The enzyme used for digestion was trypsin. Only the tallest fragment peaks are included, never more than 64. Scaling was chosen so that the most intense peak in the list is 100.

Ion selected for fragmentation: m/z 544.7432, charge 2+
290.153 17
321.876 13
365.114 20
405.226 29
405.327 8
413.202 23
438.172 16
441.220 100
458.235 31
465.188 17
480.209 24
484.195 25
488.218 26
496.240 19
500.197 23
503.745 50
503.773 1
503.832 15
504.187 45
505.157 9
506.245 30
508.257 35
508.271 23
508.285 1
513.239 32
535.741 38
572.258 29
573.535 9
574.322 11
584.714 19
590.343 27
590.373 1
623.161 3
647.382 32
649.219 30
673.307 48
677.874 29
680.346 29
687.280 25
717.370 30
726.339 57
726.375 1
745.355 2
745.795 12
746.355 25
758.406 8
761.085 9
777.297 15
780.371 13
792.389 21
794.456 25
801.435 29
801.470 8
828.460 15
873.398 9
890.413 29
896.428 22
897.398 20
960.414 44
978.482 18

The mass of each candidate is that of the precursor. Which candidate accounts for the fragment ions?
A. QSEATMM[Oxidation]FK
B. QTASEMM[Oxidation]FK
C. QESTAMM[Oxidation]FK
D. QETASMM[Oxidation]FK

A fits best. Matched fragment ions of the b and y series: 5 for A, 3 for B, 3 for C and 3 for D.

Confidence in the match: 95%
Fragment assignments: 441.22 is y3 | 726.34 is y6-H2O | 673.31 is y5 | 960.41 is y8 | 535.74 is prec-H2O 2+ | 508.26 is y4-CH4SO | 572.26 is y4 | 680.35 is y6-CH4SO | 500.20 is b5-NH3 | 777.30 is b7-H2O | 873.40 is y7